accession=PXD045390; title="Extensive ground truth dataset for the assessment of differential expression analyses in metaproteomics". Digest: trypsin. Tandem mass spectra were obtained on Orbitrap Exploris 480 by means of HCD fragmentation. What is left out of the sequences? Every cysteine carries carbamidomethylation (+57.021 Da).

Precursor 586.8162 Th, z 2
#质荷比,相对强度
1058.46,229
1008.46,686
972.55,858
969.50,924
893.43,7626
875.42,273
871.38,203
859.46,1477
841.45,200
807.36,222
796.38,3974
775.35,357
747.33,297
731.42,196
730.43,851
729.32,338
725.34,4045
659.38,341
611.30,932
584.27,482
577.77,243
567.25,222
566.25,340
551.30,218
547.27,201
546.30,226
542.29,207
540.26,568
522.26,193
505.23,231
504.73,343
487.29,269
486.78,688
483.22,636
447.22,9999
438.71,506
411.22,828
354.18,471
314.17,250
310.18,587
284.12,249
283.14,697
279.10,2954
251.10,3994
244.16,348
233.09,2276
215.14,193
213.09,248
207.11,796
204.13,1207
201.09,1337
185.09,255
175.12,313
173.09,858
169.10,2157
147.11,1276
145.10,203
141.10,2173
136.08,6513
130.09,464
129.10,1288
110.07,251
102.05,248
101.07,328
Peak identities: 147.11 y1 +K, 204.13 y2 +G, 546.30 y5 +RAD, 659.38 y6 +L, 730.43 y7 +A, 859.46 y8 +E, 972.55 y9 +I, 486.78 y9 2+, 551.30 y10 2+ +E, 201.09 b2 +AE, 314.17 b3 +I, 969.50 b9, 129.10 y1-H2O, 130.09 y1-NH3, 841.45 y8-H2O, 542.29 y10-H2O 2+, 173.09 a2, 102.05 immonium E
Assignment: AEIEALRADGK
ID confidence: 99%
Elemental formula: C49H85N15O18
Calculated mass: 1171.6197 Da
Backbone bonds with an ion: 8 of 10
Precursor neutral mass: 1171.618 Da
Specificity: one end was not made by the enzyme